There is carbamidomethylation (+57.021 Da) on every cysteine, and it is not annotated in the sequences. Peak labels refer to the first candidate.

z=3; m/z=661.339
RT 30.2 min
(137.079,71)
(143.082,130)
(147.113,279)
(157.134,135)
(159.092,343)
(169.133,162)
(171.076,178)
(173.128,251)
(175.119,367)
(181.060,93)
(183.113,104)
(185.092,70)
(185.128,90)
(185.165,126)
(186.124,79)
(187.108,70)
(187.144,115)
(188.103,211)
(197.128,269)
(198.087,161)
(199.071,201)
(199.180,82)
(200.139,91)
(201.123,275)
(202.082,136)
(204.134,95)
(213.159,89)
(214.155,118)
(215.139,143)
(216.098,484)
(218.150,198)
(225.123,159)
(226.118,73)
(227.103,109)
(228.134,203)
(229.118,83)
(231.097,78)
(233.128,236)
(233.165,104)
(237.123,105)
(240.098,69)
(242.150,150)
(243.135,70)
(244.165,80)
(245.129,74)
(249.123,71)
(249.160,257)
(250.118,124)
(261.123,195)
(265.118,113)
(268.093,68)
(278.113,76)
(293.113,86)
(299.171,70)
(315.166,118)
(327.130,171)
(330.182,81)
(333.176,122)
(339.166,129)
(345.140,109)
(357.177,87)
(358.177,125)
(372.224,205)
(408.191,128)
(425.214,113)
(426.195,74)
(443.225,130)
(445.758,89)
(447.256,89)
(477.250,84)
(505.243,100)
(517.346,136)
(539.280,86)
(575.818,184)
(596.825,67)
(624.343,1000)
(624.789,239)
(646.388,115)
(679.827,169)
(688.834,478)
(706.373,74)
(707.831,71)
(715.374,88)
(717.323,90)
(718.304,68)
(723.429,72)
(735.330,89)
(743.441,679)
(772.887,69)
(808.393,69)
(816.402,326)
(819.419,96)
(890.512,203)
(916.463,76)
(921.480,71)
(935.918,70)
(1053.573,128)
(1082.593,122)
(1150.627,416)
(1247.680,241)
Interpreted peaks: y1 +R 175.12; y4 +LTK 517.35; y5 +E 646.39; y6 +P 743.44; y6²⁺ 372.22; y7 +F 890.51; y7²⁺ 445.76; y8 +Y 1053.57; y9 +P 1150.63; y9²⁺ 575.82; y10 +P 1247.68; y10²⁺ 624.34; b2 +NT 216.10; b3 +E 345.14; b6 +LNY 735.33; b2-H2O 198.09; b2-NH3 199.07; b3-H2O 327.13; b6-H2O 717.32; b6-NH3 718.30; a2 188.10; internal-ELN-H2O 339.17; internal-ELN 357.18; internal-YPP 358.18; internal-PYF 408.19; internal-PPYF 505.24
Assignment: NTELNYPPYFPELTKR
Estimated confidence: firm, 99%
Alternative assignments: nothing close
Modified residues: none | Molecular formula: C92H136N22O27 | Calculated mass: 1980.9945 Da | Bonds covered: 10 of 15 | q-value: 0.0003 | Neutral mass: 1980.995 Da

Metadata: Enzymatic digestion was performed using trypsin. Instrument: Q Exactive; fragmentation: HCD.